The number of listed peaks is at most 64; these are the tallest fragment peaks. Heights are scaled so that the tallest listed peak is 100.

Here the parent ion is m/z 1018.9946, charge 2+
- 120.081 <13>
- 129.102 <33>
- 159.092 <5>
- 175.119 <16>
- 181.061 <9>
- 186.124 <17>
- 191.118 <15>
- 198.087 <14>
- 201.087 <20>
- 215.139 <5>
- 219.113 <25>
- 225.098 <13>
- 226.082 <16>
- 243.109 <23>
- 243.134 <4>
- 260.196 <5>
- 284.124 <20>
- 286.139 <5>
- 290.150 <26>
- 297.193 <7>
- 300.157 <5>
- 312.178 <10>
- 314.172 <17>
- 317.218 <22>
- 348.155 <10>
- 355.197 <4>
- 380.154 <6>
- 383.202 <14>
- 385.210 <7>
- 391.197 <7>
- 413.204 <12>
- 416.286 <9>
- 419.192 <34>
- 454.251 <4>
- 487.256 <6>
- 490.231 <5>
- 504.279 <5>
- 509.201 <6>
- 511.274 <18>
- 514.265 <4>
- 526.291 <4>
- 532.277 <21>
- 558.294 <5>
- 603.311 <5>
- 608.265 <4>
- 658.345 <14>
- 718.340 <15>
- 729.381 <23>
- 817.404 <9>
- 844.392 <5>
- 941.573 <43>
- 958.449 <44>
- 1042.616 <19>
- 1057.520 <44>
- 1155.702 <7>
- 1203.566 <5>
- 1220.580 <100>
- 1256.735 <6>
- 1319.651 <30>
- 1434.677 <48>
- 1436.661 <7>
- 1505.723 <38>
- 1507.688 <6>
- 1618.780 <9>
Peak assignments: 120.081 [imm F], 175.119 [y(1)], 191.118 [a(2)], 201.087 [AE internal], 215.139 [EL-CO internal], 219.113 [b(2)], 243.134 [EL internal], 286.139 [ADV internal], 290.150 [b(3)], 300.157 [LAD internal], 312.178 [y(2)], 314.172 [AEL internal], 348.155 [FAE internal], 385.210 [AELA internal], 391.197 [a(4)], 419.192 [b(4)], 454.251 [y(4)], 504.279 [a(5)], 511.274 [y(5)], 514.265 [b(5)-H2O], 532.277 [b(5)], 603.311 [b(6)], 658.345 [y(6)], 718.340 [b(7)], 729.381 [y(7)], 817.404 [b(8)], 958.449 [y(9)], 1057.520 [y(10)], 1203.566 [y(11)-NH3], 1220.580 [y(11)], 1319.651 [y(12)], 1434.677 [y(13)], 1505.723 [y(14)]
Peptide call: AFAELADVYVNDAFGAAHR
Confidence in the match: 0.99
Formula: C92H133N25O28; Calculated monoisotopic mass: 2035.9752 Da; Precursor error: -0.3 ppm; Share of listed intensity explained: 64%; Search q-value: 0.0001; From protein: Phosphoglycerate kinase (pgk, P40924); Protein positions: 133-151; Protein's organism: Bacillus subtilis; Precursor neutral mass: 2035.975 Da

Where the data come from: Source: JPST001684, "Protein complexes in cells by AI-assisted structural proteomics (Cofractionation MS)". The sample was obtained from Bacillus subtilis subsp. subtilis str. 168. Recorded for this sample: strain: 168. Proteolysis: trypsin. The mass spectrometer used for acquisition was Q Exactive.